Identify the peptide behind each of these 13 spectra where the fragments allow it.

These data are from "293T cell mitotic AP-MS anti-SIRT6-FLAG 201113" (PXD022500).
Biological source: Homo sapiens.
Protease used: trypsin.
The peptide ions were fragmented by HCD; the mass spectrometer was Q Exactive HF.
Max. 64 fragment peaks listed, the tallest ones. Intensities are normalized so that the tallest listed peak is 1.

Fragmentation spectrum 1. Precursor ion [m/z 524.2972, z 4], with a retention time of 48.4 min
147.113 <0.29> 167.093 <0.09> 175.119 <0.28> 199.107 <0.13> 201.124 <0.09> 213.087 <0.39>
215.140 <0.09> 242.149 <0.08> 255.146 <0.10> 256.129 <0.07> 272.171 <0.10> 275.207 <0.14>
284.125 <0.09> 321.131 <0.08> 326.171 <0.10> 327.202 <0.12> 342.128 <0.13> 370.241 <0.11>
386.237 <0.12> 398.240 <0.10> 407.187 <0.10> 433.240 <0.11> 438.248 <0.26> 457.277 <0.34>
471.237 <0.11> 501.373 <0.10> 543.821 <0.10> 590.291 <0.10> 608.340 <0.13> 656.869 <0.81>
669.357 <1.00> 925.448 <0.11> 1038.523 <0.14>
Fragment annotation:
y1	147.11
y2	275.21
y4	501.37
y8^2	543.82
y9^2	608.34
y10^2	656.87
y10^3	438.25
b4	386.24
b5	457.28
b7	669.36
b2-NH3	199.11
b3-H2O	255.15
b3-NH3	256.13
b7-H2O^2	326.17
internal PD	213.09
internal GLA	242.15
internal APD	284.13
internal PED	342.13
internal LYH(+57.02)	471.24
Proposed peptide: SKGLAPDLPEDLYH(+57.02)LIKK (50%); SKGLAPDLPED(+57.02)LYHLIKK (20%); anything else (30%)

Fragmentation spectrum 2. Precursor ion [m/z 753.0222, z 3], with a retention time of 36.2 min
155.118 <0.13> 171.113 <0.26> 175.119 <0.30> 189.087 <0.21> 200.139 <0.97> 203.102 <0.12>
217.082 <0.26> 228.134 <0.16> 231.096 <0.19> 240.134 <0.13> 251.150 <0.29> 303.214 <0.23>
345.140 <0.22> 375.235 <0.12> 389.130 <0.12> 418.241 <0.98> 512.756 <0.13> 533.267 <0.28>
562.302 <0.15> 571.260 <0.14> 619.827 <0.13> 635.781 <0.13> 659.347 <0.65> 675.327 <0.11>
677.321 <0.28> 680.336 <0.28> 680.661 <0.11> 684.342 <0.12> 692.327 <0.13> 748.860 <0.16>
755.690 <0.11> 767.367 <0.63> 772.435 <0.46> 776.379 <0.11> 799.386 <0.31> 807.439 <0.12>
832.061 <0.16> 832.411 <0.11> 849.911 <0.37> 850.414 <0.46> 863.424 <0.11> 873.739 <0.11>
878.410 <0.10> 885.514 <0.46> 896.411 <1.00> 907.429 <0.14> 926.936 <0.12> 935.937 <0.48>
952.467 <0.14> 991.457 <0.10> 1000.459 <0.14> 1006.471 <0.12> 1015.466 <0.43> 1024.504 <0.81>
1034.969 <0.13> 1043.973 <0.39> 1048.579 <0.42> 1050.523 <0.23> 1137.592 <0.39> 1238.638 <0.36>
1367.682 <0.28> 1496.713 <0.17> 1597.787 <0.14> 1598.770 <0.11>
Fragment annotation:
y1	175.12
y4	418.24
y5	533.27
y6	680.34
y7	767.37
y8	896.41
y9	1024.50
y9^2	512.76
y10	1137.59
y11	1238.64
y11^2	619.83
y12	1367.68
y12^2	684.34
y13	1496.71
y13^2	748.86
y14^2	799.39
y15^2	849.91
y16^2	935.94
y17^2	1000.46
y18^2	1043.97
b2	171.11
y16-H2O^2	926.94
y17-H2O^2	991.46
y18-H2O^2	1034.97
b3-H2O	240.13
internal SE-CO	189.09
internal TT	203.10
internal SE	217.08
internal TE	231.10
internal SED(+57.02)	389.13
y15^2 isotope	850.41
Proposed peptide: GLSED(+57.02)TTEETLKESFDGSVR (55%); GLSE(+57.02)DTTEETLKESFDGSVR (20%); anything else (25%)

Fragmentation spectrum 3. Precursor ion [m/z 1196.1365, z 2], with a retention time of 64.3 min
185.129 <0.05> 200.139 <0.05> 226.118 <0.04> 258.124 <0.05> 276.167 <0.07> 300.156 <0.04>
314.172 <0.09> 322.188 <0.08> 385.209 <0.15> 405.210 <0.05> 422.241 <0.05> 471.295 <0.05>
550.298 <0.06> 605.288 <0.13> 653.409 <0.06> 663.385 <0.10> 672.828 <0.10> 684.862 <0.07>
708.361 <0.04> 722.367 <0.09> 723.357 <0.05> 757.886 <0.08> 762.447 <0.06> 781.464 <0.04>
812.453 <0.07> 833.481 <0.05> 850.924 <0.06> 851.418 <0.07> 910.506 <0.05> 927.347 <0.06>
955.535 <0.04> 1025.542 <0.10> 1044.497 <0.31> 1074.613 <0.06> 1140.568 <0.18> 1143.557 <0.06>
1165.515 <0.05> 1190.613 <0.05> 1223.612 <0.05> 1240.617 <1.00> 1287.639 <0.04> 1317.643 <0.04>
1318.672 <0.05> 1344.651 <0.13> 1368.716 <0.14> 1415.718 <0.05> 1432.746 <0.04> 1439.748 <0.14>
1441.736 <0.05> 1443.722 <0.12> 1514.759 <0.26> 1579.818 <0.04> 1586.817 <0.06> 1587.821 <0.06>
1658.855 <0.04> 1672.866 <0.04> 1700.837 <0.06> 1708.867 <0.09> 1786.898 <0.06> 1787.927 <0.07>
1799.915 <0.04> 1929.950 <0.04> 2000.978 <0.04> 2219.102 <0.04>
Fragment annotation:
y3	422.24
y4	550.30
y5	663.39
y6	762.45
y7	833.48
y13	1432.75
y14	1579.82
y15	1708.87
b2	185.13
b3	314.17
b4	385.21
b7	812.45
b11	1317.64
b13^2	723.36
y3-NH3	405.21
y13-NH3	1415.72
y13-NH3^2	708.36
Proposed peptide: AIEALK(+57.02)EFNEDGALAVLQQFK (70%); anything else (30%)

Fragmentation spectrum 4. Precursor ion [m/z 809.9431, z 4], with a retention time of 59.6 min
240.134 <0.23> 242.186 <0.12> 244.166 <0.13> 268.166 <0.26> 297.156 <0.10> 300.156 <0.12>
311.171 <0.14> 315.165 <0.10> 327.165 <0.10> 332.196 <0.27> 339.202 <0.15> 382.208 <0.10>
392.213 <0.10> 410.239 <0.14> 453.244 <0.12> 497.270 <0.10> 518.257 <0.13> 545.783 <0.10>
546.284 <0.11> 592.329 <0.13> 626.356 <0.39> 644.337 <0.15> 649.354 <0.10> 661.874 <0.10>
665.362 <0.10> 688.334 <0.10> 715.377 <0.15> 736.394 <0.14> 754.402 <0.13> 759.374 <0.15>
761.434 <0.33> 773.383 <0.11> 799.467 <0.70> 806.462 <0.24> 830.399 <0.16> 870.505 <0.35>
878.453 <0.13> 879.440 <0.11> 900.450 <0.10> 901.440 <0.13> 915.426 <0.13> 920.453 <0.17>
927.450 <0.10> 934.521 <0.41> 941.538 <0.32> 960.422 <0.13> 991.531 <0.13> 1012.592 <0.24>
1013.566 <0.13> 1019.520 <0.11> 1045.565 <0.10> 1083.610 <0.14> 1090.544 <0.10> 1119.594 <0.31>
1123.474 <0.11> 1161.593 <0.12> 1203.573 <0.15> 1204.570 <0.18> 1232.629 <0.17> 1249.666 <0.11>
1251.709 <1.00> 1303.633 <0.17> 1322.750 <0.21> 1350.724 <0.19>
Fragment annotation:
y7	799.47
y8	870.51
y9	941.54
y11	1083.61
y13	1251.71
y13^2	626.36
y14	1322.75
y14^2	661.87
b3	332.20
b5	518.26
b8	773.38
b9	920.45
b10	1019.52
b11	1090.54
b12	1161.59
b13	1232.63
internal AAP	240.13
internal APV	268.17
internal LAD	300.16
internal AAAP	311.17
internal AAAT	315.17
internal AAPV	339.20
internal PAAAA	382.21
internal PVAAA	410.24
internal PAAAAA	453.24
Proposed peptide: AFLADPSAFVAAAPVAAATTAAPAAAAAPAK(+57.02)VEAK (25%); AFLADPSAFVAAAPVAAATTAAPAAAAAPAKVE(+57.02)AK (10%); anything else (65%)

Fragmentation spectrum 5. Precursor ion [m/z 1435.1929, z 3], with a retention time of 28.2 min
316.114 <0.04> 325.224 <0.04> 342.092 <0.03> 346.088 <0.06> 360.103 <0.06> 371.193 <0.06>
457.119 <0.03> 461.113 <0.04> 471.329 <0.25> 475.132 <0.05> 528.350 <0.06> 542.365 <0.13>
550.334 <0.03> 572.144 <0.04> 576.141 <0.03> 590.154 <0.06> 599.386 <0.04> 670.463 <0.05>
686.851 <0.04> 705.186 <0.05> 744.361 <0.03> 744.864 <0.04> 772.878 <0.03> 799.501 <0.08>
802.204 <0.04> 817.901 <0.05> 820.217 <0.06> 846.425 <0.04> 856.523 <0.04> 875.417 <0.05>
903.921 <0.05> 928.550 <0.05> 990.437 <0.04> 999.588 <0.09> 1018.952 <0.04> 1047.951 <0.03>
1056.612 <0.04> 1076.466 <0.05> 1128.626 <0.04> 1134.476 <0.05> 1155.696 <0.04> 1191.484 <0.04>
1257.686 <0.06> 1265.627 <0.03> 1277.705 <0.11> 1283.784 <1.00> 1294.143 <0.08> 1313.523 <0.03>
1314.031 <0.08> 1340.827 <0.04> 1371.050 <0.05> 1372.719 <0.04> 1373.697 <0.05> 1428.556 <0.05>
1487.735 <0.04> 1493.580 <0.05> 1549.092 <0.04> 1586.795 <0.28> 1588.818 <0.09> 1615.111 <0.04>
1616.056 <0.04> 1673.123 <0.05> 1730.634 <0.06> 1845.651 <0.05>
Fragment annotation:
y4	471.33
y5	542.37
y6	670.46
y7	799.50
y8	928.55
y9	999.59
y10	1128.63
y11	1257.69
y12	1372.72
y12^2	686.85
y13	1487.74
y13^2	744.36
y14^2	817.90
y15^2	875.42
y17^2	1018.95
y18^2	1076.47
y20^2	1191.48
y22^2	1313.52
y23^2	1371.05
y24^2	1428.56
y27^2	1615.11
b4	371.19
y26-NH3^2	1549.09
internal ADE	316.11
internal PVK	325.22
internal DED-H2O	342.09
internal DDD	346.09
internal DED	360.10
internal DDDD	461.11
internal DEDD	475.13
y13^2 isotope	744.86
y22^2 isotope	1314.03
Proposed peptide: LAADEDDDDDDEEDDDEDDDD(+57.02)DDFDDEEAEEKAPVKK (15%); LAADEDDDDDDEEDDDEDDDDD(+57.02)DFDDEEAEEKAPVKK (15%); LAADEDDDDDDEEDDDEDDDDDD(+57.02)FDDEEAEEKAPVKK (15%); LAADEDDDDDDEEDDDEDDD(+57.02)DDDFDDEEAEEKAPVKK (10%); anything else (45%)

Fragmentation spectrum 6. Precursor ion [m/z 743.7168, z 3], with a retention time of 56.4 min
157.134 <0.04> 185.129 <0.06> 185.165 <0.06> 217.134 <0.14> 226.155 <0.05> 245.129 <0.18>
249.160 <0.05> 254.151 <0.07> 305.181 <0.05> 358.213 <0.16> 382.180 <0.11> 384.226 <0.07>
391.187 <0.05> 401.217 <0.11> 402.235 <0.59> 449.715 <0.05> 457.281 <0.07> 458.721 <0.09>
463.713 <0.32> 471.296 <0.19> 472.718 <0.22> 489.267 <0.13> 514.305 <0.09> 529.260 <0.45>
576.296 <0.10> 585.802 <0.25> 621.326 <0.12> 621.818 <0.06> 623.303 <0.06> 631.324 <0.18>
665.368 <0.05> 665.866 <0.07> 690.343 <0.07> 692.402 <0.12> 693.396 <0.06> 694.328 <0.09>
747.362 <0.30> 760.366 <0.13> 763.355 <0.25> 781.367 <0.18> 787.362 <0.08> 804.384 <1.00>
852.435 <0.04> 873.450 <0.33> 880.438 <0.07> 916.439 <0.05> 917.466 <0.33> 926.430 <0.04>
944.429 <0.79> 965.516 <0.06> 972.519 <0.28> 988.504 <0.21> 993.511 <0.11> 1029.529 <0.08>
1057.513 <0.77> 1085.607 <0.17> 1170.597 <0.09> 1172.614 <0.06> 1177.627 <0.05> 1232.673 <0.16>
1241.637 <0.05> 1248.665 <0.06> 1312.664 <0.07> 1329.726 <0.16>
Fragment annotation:
y3	305.18
y4	402.24
y5	489.27
y6	576.30
y7	690.34
y8	747.36
y9	804.38
y10	917.47
y11	988.50
y13	1172.61
b4	623.30
b5	694.33
b6	781.37
b6^2	391.19
b7	944.43
b7^2	472.72
b8	1057.51
b8^2	529.26
b9	1170.60
b9^2	585.80
b10	1241.64
b10^2	621.33
b11	1312.66
y4-H2O	384.23
y9-NH3	787.36
b6-H2O	763.36
b6-H2O^2	382.18
b7-H2O^2	463.71
b8-CH4SO	993.51
b11-CH4SO	1248.67
a7	916.44
internal LA-CO	157.13
internal LA	185.13
Proposed peptide: (+57.02)-M(+15.99)RYVASYLLAALGGNSSPSAK (65%); anything else (35%)

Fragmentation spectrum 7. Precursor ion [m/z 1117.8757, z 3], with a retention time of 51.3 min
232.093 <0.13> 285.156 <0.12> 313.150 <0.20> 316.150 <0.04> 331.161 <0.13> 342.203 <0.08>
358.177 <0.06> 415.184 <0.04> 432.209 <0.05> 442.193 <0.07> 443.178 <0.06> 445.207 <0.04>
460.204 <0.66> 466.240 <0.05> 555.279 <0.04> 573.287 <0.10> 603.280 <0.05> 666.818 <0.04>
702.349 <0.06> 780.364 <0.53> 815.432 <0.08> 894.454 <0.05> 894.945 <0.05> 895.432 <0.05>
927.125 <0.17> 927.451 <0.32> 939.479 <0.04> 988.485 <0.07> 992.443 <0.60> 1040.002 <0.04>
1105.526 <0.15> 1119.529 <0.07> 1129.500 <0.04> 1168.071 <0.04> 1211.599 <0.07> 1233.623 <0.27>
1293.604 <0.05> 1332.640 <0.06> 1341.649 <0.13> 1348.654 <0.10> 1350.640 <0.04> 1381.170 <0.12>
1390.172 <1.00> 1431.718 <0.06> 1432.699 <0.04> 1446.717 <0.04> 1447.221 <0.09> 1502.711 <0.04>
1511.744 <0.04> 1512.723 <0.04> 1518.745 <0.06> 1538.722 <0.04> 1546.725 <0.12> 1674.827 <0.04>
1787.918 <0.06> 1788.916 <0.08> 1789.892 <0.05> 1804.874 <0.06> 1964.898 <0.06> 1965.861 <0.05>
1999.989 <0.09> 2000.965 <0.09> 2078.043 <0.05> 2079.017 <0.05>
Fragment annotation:
y3	466.24
y6	780.36
y8	992.44
y9	1105.53
y10	1233.62
y11	1348.65
y13	1518.75
y16	1804.87
y17	1964.90
y21^2	1168.07
y24^2	1341.65
y25^2	1390.17
y26^2	1446.72
b2	232.09
b3	331.16
b4	460.20
b5	573.29
y24-H2O^2	1332.64
y25-H2O^2	1381.17
y27-NH3^2	1502.71
b3-H2O	313.15
b4-H2O	442.19
b5-H2O	555.28
a4	432.21
internal SVE	316.15
internal VEL	342.20
internal PPY	358.18
internal PPYS	445.21
internal PPYSGT	603.28
y26^2 isotope	1447.22
Proposed peptide: (+57.02)-SSVELPPYSGTVLC(+57.02)GTQAVDKLPDGQEYQR (55%); anything else (45%)

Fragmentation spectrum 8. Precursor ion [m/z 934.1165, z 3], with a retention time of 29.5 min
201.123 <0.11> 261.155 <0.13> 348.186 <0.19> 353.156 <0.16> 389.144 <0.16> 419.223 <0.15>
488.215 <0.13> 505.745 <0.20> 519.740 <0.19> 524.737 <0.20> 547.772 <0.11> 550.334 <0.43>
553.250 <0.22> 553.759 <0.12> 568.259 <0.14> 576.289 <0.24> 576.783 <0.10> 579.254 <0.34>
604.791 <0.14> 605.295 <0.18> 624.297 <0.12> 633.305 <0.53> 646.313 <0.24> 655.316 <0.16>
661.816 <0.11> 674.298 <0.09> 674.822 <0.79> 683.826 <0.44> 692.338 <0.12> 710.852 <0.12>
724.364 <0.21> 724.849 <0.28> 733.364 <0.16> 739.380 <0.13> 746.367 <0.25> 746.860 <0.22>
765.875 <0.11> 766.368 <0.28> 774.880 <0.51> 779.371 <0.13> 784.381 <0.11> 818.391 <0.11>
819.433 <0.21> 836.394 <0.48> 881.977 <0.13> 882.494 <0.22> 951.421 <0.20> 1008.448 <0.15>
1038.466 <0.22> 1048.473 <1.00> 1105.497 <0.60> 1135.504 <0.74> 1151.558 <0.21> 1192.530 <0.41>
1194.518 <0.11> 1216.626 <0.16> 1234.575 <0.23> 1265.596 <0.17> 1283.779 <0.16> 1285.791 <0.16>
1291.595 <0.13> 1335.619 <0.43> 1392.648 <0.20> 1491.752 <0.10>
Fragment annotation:
y3	261.16
y4	348.19
y5	419.22
y6	579.25
y7	692.34
y8	779.37
y9	836.39
y10	951.42
y11	1048.47
y11^2	524.74
y12	1135.50
y12^2	568.26
y13	1234.58
y14	1335.62
b3	353.16
b7	818.39
b9	1038.47
b9^2	519.74
b10	1151.56
b10^2	576.29
b11	1265.60
b11^2	633.31
b12^2	683.83
b13^2	733.36
b11-H2O^2	624.30
b12-H2O^2	674.82
b13-H2O^2	724.36
b13-NH3^2	724.85
b14-H2O^2	774.88
internal TV	201.12
Proposed peptide: TNHIGH(+57.02)TGYLNTVTVSPDGSLC(+57.02)ASGGK (65%); anything else (35%)

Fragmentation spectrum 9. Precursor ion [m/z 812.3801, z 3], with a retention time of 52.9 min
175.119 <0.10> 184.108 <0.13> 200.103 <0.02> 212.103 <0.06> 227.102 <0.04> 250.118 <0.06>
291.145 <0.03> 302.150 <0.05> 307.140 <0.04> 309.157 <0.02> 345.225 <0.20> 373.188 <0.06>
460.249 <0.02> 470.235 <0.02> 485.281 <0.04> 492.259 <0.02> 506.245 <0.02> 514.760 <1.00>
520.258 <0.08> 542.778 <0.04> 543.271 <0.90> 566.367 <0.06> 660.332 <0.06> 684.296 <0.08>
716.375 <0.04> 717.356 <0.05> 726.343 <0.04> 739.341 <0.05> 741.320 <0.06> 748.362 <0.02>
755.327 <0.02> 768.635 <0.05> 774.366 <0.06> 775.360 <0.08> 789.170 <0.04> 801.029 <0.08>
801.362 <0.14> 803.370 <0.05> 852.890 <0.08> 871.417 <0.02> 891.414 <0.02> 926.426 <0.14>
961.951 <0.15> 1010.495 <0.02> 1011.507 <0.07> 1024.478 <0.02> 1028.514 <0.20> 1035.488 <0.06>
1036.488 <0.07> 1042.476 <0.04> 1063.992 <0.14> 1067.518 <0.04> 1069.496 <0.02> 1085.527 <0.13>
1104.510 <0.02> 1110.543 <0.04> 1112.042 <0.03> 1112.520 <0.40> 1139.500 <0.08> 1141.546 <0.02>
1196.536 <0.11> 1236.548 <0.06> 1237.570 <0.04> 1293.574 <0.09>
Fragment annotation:
y1	175.12
y3	345.23
y4	460.25
y6	660.33
y7	775.36
y9	1028.51
y9^2	514.76
y13^2	803.37
y14^2	852.89
y15^2	926.43
y16^2	961.95
y17^2	1035.49
y18^2	1063.99
y19^2	1112.52
y20^3	774.37
b2	212.10
b3	309.16
y9-H2O	1010.50
y9-NH3^2	506.25
b3-H2O	291.15
a2	184.11
internal PGF	302.15
internal PGFA	373.19
internal PGFAF	520.26
internal PRDAED	684.30
Proposed peptide: NPPGFAFVEFED(+57.02)PRDAEDAVR (25%); NPPGFAFVEFE(+57.02)DPRDAEDAVR (20%); NPPGFAFVE(+57.02)FEDPRDAEDAVR (20%); anything else (35%)

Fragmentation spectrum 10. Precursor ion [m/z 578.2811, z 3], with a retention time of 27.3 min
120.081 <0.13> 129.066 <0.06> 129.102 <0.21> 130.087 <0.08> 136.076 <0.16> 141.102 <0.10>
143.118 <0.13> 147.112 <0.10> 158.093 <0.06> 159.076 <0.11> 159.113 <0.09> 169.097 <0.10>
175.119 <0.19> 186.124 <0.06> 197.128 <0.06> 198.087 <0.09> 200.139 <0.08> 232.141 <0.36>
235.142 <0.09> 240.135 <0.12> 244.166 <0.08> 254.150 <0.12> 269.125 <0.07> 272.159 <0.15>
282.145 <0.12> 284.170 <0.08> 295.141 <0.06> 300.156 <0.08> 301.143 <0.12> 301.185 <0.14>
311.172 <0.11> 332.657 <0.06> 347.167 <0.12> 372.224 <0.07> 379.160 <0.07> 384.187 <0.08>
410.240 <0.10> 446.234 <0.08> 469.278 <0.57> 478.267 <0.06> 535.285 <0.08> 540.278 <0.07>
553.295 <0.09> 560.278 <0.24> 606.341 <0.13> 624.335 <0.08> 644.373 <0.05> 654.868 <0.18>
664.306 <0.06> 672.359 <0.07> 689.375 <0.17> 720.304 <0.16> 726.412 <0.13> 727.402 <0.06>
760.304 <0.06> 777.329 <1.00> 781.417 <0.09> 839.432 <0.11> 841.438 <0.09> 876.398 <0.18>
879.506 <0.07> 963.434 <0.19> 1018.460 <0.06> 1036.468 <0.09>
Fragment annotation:
y1	175.12
y2	232.14
y3	347.17
y4	446.23
y5	560.28
y6	720.30
y7	777.33
y8	876.40
y9	963.43
b2	300.16
y1-NH3	158.09
y7-NH3	760.30
b2-H2O	282.15
b5-H2O	553.30
b6-H2O	624.34
b8-H2O	839.43
a1	159.08
a2	272.16
Proposed peptide: (+57.02)-EILGTAQSVGC(+57.02)NVDGR (55%); E(+57.02)ILGTAQSVGC(+57.02)NVDGR (15%); anything else (30%)

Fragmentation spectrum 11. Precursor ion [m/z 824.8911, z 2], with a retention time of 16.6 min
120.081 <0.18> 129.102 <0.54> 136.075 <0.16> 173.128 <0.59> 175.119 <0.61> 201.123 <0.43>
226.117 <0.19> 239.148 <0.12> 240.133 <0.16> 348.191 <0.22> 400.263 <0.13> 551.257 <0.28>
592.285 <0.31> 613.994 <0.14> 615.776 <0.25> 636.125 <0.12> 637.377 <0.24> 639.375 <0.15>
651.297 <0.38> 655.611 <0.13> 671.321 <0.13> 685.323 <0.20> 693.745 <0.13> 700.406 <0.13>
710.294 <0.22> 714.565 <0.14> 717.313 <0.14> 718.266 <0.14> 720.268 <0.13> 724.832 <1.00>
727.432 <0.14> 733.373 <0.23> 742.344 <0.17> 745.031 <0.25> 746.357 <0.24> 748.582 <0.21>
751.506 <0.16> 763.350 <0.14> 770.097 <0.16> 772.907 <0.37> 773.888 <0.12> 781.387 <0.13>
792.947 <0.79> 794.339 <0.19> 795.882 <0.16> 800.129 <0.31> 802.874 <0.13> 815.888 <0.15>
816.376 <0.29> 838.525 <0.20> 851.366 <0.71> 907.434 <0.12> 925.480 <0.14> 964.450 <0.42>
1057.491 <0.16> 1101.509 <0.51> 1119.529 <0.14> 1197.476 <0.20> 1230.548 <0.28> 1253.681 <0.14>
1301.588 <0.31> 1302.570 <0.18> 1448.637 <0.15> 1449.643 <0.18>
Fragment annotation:
y1	175.12
y4	592.29
y6	851.37
y7	964.45
y8	1101.51
y8^2	551.26
y9	1230.55
y9^2	615.78
y10	1301.59
y10^2	651.30
y11^2	724.83
b2	201.12
b3	348.19
b6	685.32
b9	1057.49
a2	173.13
precursor-H2O^2	815.89
precursor-NH3^2	816.38
Imm-F	120.08
Proposed peptide: TVFAEHISD(+57.02)EC(+57.02)KR (70%); anything else (30%)

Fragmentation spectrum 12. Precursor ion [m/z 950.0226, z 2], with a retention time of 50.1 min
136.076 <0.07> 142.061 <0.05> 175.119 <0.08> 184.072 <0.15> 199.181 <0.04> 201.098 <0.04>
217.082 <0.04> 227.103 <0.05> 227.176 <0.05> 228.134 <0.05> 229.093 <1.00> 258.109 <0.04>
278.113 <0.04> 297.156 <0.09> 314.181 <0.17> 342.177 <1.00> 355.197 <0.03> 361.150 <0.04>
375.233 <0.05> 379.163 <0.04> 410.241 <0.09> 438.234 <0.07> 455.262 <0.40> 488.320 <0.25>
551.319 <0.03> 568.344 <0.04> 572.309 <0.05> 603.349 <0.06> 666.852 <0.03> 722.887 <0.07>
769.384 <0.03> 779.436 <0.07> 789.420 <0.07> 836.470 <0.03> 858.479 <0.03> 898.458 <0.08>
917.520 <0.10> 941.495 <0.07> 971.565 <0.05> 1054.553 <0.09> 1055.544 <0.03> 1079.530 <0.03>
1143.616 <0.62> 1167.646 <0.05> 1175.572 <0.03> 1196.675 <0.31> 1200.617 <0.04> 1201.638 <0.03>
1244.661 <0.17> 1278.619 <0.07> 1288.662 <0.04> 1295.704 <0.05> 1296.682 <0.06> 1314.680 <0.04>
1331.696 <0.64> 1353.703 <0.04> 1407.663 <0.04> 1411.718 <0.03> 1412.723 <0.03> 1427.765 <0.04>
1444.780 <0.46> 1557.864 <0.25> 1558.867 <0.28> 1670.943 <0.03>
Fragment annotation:
y1	175.12
y3	375.23
y4	488.32
y5	603.35
y6	789.42
y7	917.52
y9	1143.62
y9^2	572.31
y10	1244.66
y11	1331.70
y12	1444.78
y12^2	722.89
y13	1557.86
y13^2	779.44
y14	1670.94
b2	229.09
b3	342.18
b4	455.26
b5	568.34
b12	1411.72
y11-NH3	1314.68
y12-NH3	1427.77
b4-NH3	438.23
b5-NH3	551.32
a2	201.10
a3	314.18
internal II-CO	199.18
internal PE	227.10
internal II	227.18
internal NI	228.13
internal PEK	355.20
internal PEKWDI	769.38
b12 isotope	1412.72
y13 isotope	1558.87
Proposed peptide: (+57.02)-GNIIISTPEKWDILSR (65%); anything else (35%)

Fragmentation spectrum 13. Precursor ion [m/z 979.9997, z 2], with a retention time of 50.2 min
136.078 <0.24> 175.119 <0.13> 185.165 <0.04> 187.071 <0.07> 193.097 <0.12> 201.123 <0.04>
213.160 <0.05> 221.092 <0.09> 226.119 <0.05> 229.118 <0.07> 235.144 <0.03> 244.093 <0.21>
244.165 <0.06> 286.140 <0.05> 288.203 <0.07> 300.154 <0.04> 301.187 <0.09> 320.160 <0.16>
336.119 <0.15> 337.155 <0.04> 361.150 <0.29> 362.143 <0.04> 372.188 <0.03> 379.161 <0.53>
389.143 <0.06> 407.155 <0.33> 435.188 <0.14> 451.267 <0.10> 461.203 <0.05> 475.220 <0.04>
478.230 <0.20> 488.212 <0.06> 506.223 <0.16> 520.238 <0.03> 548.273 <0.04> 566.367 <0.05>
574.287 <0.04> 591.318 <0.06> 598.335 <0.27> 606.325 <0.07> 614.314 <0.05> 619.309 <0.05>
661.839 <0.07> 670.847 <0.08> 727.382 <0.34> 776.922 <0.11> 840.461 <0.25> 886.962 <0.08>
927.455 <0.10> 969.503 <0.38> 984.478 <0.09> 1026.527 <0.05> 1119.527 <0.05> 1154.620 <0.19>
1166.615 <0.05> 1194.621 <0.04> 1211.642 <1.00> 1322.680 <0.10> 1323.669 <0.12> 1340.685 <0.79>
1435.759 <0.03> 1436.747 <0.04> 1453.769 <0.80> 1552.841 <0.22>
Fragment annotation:
y1	175.12
y2	288.20
y3	451.27
y4	598.34
y5	727.38
y6	840.46
y7	969.50
y8	1154.62
y9	1211.64
y9^2	606.33
y10	1340.69
y10^2	670.85
y11	1453.77
y12	1552.84
y12^2	776.92
y14^2	886.96
b2	187.07
b3	244.09
b4	407.16
b5	506.22
b6	619.31
b10	1119.53
y9-NH3	1194.62
y10-H2O	1322.68
y10-NH3	1323.67
y10-H2O^2	661.84
y11-H2O	1435.76
y11-NH3	1436.75
b4-H2O	389.14
b5-H2O	488.21
a4	379.16
a5	478.23
a6	591.32
internal VL-CO	185.17
internal GY-CO	193.10
internal VL	213.16
internal GY	221.09
internal LEG	300.15
internal GYV	320.16
internal DGY	336.12
internal EGK(+57.02)	372.19
internal DGYV	435.19
Imm-Y	136.08
Proposed peptide: ADGYVLEGK(+57.02)ELEFYLR (55%); ADGYVLEGKE(+57.02)LEFYLR (20%); anything else (25%)